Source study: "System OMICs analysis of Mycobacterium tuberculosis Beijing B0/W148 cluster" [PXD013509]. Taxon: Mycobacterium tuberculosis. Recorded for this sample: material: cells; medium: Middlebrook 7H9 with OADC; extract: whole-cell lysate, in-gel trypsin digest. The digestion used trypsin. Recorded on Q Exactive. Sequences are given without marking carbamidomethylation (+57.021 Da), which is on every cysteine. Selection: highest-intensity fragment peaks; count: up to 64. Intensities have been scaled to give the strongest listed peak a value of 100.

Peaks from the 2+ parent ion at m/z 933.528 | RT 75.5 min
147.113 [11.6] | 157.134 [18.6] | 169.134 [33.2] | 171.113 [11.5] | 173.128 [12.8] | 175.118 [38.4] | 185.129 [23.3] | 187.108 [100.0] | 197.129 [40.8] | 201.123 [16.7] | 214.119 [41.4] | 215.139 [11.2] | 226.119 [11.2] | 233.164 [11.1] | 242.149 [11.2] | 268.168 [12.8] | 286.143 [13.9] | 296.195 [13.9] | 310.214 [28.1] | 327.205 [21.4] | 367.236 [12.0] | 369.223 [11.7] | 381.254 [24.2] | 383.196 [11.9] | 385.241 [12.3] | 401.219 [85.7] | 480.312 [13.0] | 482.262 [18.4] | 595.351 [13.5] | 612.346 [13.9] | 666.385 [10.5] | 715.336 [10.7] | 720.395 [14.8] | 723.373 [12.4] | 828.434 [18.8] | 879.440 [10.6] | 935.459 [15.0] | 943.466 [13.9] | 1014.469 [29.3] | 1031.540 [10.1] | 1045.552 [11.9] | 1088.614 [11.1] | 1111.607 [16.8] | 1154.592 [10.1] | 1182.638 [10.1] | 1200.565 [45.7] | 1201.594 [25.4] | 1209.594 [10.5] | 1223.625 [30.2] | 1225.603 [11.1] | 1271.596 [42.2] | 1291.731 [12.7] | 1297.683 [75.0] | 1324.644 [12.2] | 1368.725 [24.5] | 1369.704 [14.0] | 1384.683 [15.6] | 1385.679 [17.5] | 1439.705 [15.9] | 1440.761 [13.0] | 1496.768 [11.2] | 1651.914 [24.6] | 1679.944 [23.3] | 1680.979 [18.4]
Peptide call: AIVTLAPGSRPIDLFGAPA
Estimated probability: 90%
Mods: none
Matched intensity: 25%
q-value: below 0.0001
Species: Mycobacterium tuberculosis
Measured neutral mass: 1865.041 Da
Marked peaks: 187.11: y2; 1297.68: y13; 1368.73: y14; 185.13: b2; 385.24: b4; 1291.73: b13; 1679.94: b17; 1182.64: y12-H2O; 367.24: b4-H2O; 480.31: b5-H2O; 157.13: a2; 226.12: int APG